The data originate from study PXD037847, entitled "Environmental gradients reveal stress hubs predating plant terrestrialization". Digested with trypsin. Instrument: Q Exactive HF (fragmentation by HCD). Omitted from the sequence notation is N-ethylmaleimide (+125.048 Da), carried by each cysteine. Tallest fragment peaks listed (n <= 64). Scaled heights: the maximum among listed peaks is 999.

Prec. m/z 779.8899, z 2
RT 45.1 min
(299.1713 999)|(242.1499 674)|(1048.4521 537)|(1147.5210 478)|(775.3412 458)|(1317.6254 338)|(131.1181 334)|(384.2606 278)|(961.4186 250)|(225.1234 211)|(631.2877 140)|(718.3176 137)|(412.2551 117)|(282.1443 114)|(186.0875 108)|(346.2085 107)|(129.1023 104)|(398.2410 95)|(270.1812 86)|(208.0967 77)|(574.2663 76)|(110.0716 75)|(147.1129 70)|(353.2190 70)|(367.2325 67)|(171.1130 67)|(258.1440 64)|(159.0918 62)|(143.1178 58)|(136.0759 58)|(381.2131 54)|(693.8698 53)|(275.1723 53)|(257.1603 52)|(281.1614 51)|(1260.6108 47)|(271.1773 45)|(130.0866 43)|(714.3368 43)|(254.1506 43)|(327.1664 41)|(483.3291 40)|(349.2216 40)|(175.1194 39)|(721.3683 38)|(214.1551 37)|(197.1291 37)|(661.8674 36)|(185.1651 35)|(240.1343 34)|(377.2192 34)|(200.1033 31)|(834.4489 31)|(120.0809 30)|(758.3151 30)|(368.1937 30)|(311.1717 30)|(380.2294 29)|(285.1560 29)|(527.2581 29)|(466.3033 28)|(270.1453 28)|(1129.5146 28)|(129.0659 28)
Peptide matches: {"LQGIVSWGSGCAQK": "near certain, 99%"}
Formula: C68H107N19O21S
Intensity explained: 80%
Bonds covered: 12 of 13
Measured neutral mass: 1557.765 Da
Peak annotations:
(299.1713 999) [b3]|(242.1499 674) [b2]|(1048.4521 537) [y9]|(1147.5210 478) [y10]|(775.3412 458) [y7]|(1317.6254 338) [y12]|(131.1181 334) [unknown]|(384.2606 278) [a4]|(961.4186 250) [y8]|(225.1234 211) [b2-17]|(631.2877 140) [y5]|(718.3176 137) [y6]|(412.2551 117) [b4]|(282.1443 114) [b3-17]|(186.0875 108) [int QG]|(346.2085 107) [y3]|(129.1023 104) [y1-18]|(398.2410 95) [int QGIV]|(270.1812 86) [int GIV]|(208.0967 77) [unknown]|(574.2663 76) [y4]|(110.0716 75) [unknown]|(147.1129 70) [y1]|(353.2190 70) [unknown]|(367.2325 67) [unknown]|(171.1130 67) [int GI]|(258.1440 64) [y2-17]|(159.0918 62) [imm. W]|(143.1178 58) [int GI-28]|(136.0759 58) [unknown]|(381.2131 54) [unknown]|(693.8698 53) [unknown]|(275.1723 53) [y2]|(257.1603 52) [y2-18]|(281.1614 51) [b3-18]|(1260.6108 47) [y11]|(271.1773 45) [a3]|(130.0866 43) [y1-17]|(714.3368 43) [y13-18^2+]|(254.1506 43) [unknown]|(327.1664 41) [unknown]|(483.3291 40) [unknown]|(349.2216 40) [unknown]|(175.1194 39) [unknown]|(721.3683 38) [unknown]|(214.1551 37) [a2]|(197.1291 37) [unknown]|(661.8674 36) [unknown]|(185.1651 35) [unknown]|(240.1343 34) [unknown]|(377.2192 34) [unknown]|(200.1033 31) [int AQ]|(834.4489 31) [unknown]|(120.0809 30) [unknown]|(758.3151 30) [y7-17]|(368.1937 30) [unknown]|(311.1717 30) [unknown]|(380.2294 29) [unknown]|(285.1560 29) [unknown]|(527.2581 29) [unknown]|(466.3033 28) [unknown]|(270.1453 28) [unknown]|(1129.5146 28) [y10-18]|(129.0659 28) [unknown]